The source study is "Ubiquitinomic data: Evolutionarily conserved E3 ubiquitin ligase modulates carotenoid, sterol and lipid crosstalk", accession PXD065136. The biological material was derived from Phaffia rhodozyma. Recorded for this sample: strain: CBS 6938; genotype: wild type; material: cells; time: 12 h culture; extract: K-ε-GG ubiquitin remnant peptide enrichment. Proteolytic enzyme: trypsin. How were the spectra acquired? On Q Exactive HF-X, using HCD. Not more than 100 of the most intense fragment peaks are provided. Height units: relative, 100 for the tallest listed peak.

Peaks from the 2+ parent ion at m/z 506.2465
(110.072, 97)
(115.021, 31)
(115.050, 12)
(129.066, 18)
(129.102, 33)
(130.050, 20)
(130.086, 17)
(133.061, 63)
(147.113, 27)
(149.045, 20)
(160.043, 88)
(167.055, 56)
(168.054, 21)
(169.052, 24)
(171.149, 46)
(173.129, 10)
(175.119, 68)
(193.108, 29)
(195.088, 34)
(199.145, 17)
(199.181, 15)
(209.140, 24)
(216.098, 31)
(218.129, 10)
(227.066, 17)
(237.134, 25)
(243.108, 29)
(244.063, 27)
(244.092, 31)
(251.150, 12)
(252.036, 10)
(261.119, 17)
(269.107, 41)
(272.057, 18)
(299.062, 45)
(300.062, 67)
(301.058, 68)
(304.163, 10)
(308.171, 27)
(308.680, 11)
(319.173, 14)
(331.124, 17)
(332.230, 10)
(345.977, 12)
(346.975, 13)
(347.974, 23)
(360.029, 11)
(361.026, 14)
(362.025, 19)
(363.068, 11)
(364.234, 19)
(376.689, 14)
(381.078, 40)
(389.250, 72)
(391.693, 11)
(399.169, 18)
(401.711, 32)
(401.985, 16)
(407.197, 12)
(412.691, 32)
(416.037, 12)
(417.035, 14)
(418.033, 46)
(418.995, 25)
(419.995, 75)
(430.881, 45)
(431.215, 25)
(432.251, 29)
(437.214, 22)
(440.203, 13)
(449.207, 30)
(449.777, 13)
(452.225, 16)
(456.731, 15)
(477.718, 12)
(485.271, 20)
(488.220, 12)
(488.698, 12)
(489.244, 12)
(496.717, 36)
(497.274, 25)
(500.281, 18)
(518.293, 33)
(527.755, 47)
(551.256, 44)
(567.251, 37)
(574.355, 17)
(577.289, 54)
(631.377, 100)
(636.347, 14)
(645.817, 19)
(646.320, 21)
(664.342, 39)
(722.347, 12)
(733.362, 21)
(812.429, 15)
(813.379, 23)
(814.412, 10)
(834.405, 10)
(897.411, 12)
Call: GHLENISQN (prob. 0.99)
Mods: none; Backbone bonds with an ion: 7 of 8; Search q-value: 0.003; Protein: Aconitate hydratase, mitochondrial (A0A0F7SWH2); Location: 607-615; Species: Phaffia rhodozyma; Measured neutral mass: 1010.478 Da; Order not shown by the fragments: G1-H2
Peak labels:
110.072  imm. H
115.050  y1-18
133.061  y1
195.088  b2
243.108  y2-18
244.092  y2-17
261.119  y2
308.171  b3
331.124  y3-17
431.215  b8-18^2
437.214  b4
551.256  b5
636.347  a6
664.342  b6
733.362  b7-18